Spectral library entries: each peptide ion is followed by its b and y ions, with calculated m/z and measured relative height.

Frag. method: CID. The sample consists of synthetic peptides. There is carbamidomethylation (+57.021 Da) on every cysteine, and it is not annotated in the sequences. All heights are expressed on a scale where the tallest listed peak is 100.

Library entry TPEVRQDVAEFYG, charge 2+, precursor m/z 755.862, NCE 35
1312.617;2 (y11)
1272.622;48 (b11)
1183.574;3 (y10)
1125.553;73 (b10)
1084.506;7 (y9)
996.511;36 (b9)
928.405;3 (y8)
925.474;44 (b8)
826.405;12 (b7)
718.346;67 (b12(2+))
711.378;9 (b6)
705.338;24 (y12(2+))
685.319;5 (y6)
656.812;3 (y11(2+))
636.815;100 (b11(2+))
592.291;4 (y10(2+))
586.251;32 (y5)
583.320;7 (b5)
563.280;54 (b10(2+))
515.214;5 (y4)
498.759;7 (b9(2+))
463.241;2 (b8(2+))
427.219;3 (b4)
413.706;2 (b7(2+))
386.171;16 (y3)
328.150;3 (b3)
239.103;9 (y2)

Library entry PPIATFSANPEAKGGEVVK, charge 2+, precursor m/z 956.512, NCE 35
1814.965;2 (y18)
1765.912;3 (b18)
1717.912;5 (y17)
1666.844;6 (b17)
1604.828;19 (y16)
1567.775;12 (b16)
1533.791;24 (y15)
1438.733;4 (b15)
1432.743;32 (y14)
1381.711;5 (b14)
1324.690;24 (b13)
1285.675;53 (y13)
1198.643;33 (y12)
1196.595;32 (b12)
1127.605;47 (y11)
1125.557;38 (b11)
1013.563;100 (y10)
996.515;6 (b10)
916.510;8 (y9)
907.986;62 (y18(2+))
899.462;81 (b9)
883.460;49 (b18(2+))
859.460;15 (y17(2+))
833.925;25 (b17(2+))
802.918;14 (y16(2+))
787.467;38 (y8)
785.419;28 (b8)
784.391;16 (b16(2+))
767.399;18 (y15(2+))
719.870;2 (b15(2+))
716.430;21 (y7)
714.382;12 (b7)
691.359;3 (b14(2+))
643.341;2 (y13(2+))
627.350;15 (b6)
599.825;8 (y12(2+))
588.335;40 (y6)
564.306;2 (y11(2+))
531.314;6 (y5)
507.285;2 (y10(2+))
480.282;14 (b5)
474.292;2 (y4)
379.234;21 (b4)
345.250;5 (y3)
308.197;12 (b3)

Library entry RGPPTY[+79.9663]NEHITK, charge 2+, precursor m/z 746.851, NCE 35
1346.589;1 (b11)
1336.593;3 (y11)
1279.572;17 (y10)
1245.541;29 (b10)
1182.519;2 (y9)
1132.457;26 (b9)
995.398;36 (b8)
866.356;5 (b7)
673.798;38 (b11(2+))
668.800;2 (y11(2+))
640.290;3 (y10(2+))
627.346;3 (y5)
623.274;42 (b10(2+))
566.732;100 (b9(2+))
543.237;1 (y8(2+))
509.283;2 (b5)
498.303;14 (y4)
408.235;1 (b4)
361.245;8 (y3)
248.160;6 (y2)
214.130;2 (b2)

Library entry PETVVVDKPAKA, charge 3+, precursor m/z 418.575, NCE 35
827.499;9 (y8)
740.383;15 (b7)
728.430;21 (y7)
629.362;35 (y6)
625.356;12 (b6)
582.835;21 (b11(2+))
578.832;65 (y11(2+))
526.287;63 (b5)
518.787;7 (b10(2+))
514.335;100 (y5)
483.269;6 (b9(2+))
463.787;12 (y9(2+))
427.219;26 (b4)
414.253;1 (y8(2+))
386.240;65 (y4)
364.719;24 (y7(2+))
328.150;13 (b3)
315.184;12 (y6(2+))
289.187;4 (y3)
257.671;28 (y5(2+))
227.103;29 (b2)
218.150;7 (y2)
193.624;1 (y4(2+))

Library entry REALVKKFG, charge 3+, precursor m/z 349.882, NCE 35
697.436;8 (b6)
578.366;28 (y5)
569.341;16 (b5)
486.803;4 (b8(2+))
479.298;76 (y4)
470.272;100 (b4)
413.269;19 (b7(2+))
381.747;30 (y7(2+))
357.188;50 (b3)
289.687;36 (y5(2+))
286.151;25 (b2)
285.174;1 (b5(2+))
240.152;7 (y4(2+))
235.640;2 (b4(2+))
223.108;10 (y2)

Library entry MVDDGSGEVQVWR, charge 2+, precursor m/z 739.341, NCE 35
1346.634;2 (y12)
1303.562;34 (b12)
1247.565;82 (y11)
1132.538;31 (y10)
1117.483;66 (b11)
1018.415;60 (b10)
1017.511;50 (y9)
960.490;38 (y8)
890.356;47 (b9)
873.458;91 (y7)
816.436;23 (y6)
791.288;35 (b8)
687.394;77 (y5)
673.820;14 (y12(2+))
662.245;8 (b7)
624.286;39 (y11(2+))
605.224;23 (b6)
588.325;100 (y4)
566.773;2 (y10(2+))
518.192;9 (b5)
509.259;2 (y9(2+))
461.170;31 (b4)
460.267;60 (y3)
361.198;87 (y2)
346.143;12 (b3)
231.116;13 (b2)

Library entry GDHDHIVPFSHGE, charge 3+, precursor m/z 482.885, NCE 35
774.353;18 (b7)
772.362;4 (y7)
675.284;16 (b6)
673.294;83 (y6)
650.297;3 (b12(2+))
637.799;3 (y11(2+))
621.786;1 (b11(2+))
576.241;4 (y5)
569.270;1 (y10(2+))
562.200;5 (b5)
436.206;1 (b8(2+))
429.173;3 (y4)
425.142;5 (b4)
387.680;100 (b7(2+))
386.685;7 (y7(2+))
338.146;20 (b6(2+))
337.151;57 (y6(2+))
205.082;1 (y2)
148.060;2 (y1)

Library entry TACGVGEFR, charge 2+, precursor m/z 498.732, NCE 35
824.372;33 (y7)
822.345;1 (b8)
675.277;4 (b7)
664.341;32 (y6)
607.320;6 (y5)
546.234;1 (b6)
508.251;42 (y4)
489.213;29 (b5)
451.230;4 (y3)
448.208;3 (y8(2+))
412.690;100 (y7(2+))
390.144;3 (b4)
333.123;5 (b3)
322.187;13 (y2)
175.119;1 (y1)
173.092;6 (b2)

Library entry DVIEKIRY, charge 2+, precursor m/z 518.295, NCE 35
821.488;27 (y6)
708.404;47 (y5)
698.408;3 (b6)
579.361;33 (y4)
460.782;60 (y7(2+))
457.229;10 (b4)
451.266;43 (y3)
427.758;47 (b7(2+))
411.248;100 (y6(2+))
338.182;17 (y2)
328.187;10 (b3)
215.103;17 (b2)

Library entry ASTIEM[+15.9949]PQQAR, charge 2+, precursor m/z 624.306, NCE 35
1089.536;2 (y9)
1073.493;10 (b10)
1002.456;8 (b9)
988.488;13 (y8)
875.404;75 (y7)
874.398;27 (b8)
746.361;53 (y6)
649.286;18 (b6)
599.326;100 (y5)
588.788;20 (y10(2+))
545.271;76 (y9(2+))
502.273;13 (y4)
494.748;30 (y8(2+))
438.206;13 (y7(2+))
374.215;16 (y3)
373.208;21 (b4)
300.167;1 (y5(2+))
260.124;10 (b3)
246.156;8 (y2)

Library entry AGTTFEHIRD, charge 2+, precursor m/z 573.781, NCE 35
917.448;18 (y7)
857.415;24 (b8)
816.400;56 (y6)
744.331;21 (b7)
669.331;53 (y5)
607.272;6 (b6)
540.289;56 (y4)
538.262;53 (y9(2+))
509.751;62 (y8(2+))
507.262;62 (b9(2+))
478.230;9 (b5)
459.227;59 (y7(2+))
408.704;9 (y6(2+))
403.230;100 (y3)
290.146;35 (y2)
230.114;6 (b3)

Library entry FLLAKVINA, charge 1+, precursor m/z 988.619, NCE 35
899.571;46 (b8)
785.528;98 (b7)
728.466;6 (y7)
672.444;100 (b6)
615.382;7 (y6)
573.376;13 (b5)
544.345;9 (y5)
445.281;12 (b4)
374.244;15 (b3)

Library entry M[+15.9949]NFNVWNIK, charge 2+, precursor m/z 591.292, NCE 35
1035.472;16 (b8)
1034.542;7 (y8)
922.388;10 (b7)
920.499;54 (y7)
808.345;16 (b6)
773.430;66 (y6)
659.388;27 (y5)
622.265;47 (b5)
560.319;100 (y4)
523.197;13 (b4)
460.753;2 (y7(2+))
409.154;33 (b3)
374.240;38 (y3)
262.086;31 (b2)
260.197;9 (y2)

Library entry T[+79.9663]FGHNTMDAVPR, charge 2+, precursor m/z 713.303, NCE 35
1251.486;1 (b11)
1154.434;9 (b10)
1097.516;2 (y10)
1055.365;2 (b9)
1040.494;10 (y9)
984.328;13 (b8)
903.435;19 (y8)
869.301;4 (b7)
789.392;14 (y7)
738.261;2 (b6)
688.345;14 (y6)
637.213;6 (b5)
626.247;1 (b11(2+))
622.796;54 (y11(2+))
557.304;6 (y5)
549.261;31 (y10(2+))
523.170;6 (b4)
520.751;100 (y9(2+))
452.221;1 (y8(2+))
442.277;51 (y4)
386.111;1 (b3)
371.240;8 (y3)
369.634;1 (b6(2+))
344.676;1 (y6(2+))
329.090;1 (b2)
272.172;24 (y2)